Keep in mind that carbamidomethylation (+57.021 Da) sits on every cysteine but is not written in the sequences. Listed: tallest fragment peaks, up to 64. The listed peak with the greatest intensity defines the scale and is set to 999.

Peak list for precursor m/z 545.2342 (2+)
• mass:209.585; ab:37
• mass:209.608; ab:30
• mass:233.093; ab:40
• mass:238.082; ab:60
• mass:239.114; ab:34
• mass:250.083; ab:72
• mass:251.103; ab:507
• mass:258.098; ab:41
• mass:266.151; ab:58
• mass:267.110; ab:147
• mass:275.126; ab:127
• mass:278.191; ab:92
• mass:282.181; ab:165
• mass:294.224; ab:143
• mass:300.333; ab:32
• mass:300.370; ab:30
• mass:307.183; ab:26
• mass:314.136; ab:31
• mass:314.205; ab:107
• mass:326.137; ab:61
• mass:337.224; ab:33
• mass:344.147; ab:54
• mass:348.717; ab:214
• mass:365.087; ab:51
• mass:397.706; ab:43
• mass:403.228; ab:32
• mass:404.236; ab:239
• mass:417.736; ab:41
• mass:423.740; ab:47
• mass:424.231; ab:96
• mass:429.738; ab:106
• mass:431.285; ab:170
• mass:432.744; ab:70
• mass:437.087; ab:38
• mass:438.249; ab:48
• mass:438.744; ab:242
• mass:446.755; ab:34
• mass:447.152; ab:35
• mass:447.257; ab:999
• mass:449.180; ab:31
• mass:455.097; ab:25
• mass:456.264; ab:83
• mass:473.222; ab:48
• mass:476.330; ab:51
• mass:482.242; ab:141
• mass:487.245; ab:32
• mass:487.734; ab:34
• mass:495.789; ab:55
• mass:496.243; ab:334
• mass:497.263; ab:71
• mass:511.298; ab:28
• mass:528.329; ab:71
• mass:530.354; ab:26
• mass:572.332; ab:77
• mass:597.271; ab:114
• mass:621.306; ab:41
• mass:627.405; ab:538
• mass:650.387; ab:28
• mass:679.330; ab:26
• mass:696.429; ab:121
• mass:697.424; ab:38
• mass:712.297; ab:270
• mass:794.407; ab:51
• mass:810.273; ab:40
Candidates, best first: {"S[Phospho]QS[Phospho]PVHLR[Label:13C(6)]": "99%"}
Modifications: phosphorylation on S1, phosphorylation on S3 and a heavy SILAC label on R8; Molecular formula: C33[13C]6H68N14O18P2; Calculated monoisotopic mass: 1088.4513 Da; Explained intensity: 26%; Backbone bonds with an ion: 5 of 7; Protein match: Msx2-interacting protein (SPEN, Q96T58); Residues: 725-732; Protein's organism: Homo sapiens
Peak labels: y2 294.224, y5++ 314.205, y6-H3PO4++ 348.717, b3-H3PO4 365.087, y6++ 397.706, y3 431.285, prec-H3PO4++ 496.243, y4 530.354, y5 627.405, y6-H3PO4 696.429, y6 794.407

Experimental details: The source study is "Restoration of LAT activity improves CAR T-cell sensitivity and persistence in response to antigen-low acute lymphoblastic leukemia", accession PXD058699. The sample was taken from Homo sapiens. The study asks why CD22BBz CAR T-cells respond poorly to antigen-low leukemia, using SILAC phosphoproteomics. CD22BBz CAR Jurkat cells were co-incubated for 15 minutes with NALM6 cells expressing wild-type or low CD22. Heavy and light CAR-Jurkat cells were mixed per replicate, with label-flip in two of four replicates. Experimental condition: strain: Jurkat (CD22BBz CAR clone) co-incubated with NALM6; material: cells; time: 15 min co-incubation; extract: phosphopeptides (TiO2 and Fe-NTA enrichment); fraction: high pH fraction 11. The digest was prepared with trypsin. The peptide ions were fragmented by HCD; the mass spectrometer was Q Exactive HF-X.